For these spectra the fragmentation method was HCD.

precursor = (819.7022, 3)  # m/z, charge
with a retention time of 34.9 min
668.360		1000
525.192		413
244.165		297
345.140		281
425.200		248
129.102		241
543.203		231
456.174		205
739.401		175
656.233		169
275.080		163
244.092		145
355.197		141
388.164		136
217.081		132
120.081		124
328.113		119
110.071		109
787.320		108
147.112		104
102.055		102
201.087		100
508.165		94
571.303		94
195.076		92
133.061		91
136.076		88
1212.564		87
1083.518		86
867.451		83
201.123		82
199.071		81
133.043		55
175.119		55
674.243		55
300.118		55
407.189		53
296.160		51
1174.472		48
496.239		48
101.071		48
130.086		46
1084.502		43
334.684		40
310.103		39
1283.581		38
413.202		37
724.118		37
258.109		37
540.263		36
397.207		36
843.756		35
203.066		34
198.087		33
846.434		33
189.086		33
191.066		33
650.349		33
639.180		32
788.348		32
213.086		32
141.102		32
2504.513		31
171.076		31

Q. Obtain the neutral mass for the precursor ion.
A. Multiplying (m/z − 1.00728) by 3 gives a neutral mass of 2456.085 Da.

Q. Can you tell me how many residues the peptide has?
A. A total of 22 residues.

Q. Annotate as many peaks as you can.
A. 147.112 = y1 +K | 244.165 = y2 +P | 571.303 = y5 +PTE | 668.360 = y6 +P | 334.684 = y6(2+) | 739.401 = y7 +A | 867.451 = y8 +Q | 1083.518 = y10 +SE | 1212.564 = y11 +E | 213.086 = b2 +[Gln->pyro-Glu]-QT | 328.113 = b3 +D | 456.174 = b4 +Q | 543.203 = b5 +S | 674.243 = b6 +M | 787.320 = b7 +I | 1174.472 = b10 +C[Carbamidomethyl]NL | 129.102 = y1-H2O | 130.086 = y1-NH3 | 355.197 = y3-H2O | 650.349 = y6-H2O | 195.076 = b2-H2O | 310.103 = b3-H2O | 525.192 = b5-H2O | 656.233 = b6-H2O | 300.118 = a3 | 189.086 = internal-TD-CO | 199.071 = internal-TD-H2O | 201.087 = internal-AE | 217.081 = internal-TD | 244.092 = internal-DQ | 258.109 = internal-EQ | 275.080 = internal-C[Carbamidomethyl]N | 296.160 = internal-PPT | 345.140 = internal-TDQ | 388.164 = internal-IC[Carbamidomethyl]N | 425.200 = internal-PPTE | 101.071 = imm Q | 102.055 = imm E | 133.043 = imm C(cam)

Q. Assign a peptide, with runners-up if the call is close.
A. {"[Gln->pyro-Glu]-QTDQSMIC[Carbamidomethyl]NLAESEQAPPTEPK": "99%"}

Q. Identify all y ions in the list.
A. y1, y2, y5, y6, y7, y8, y10 and y11.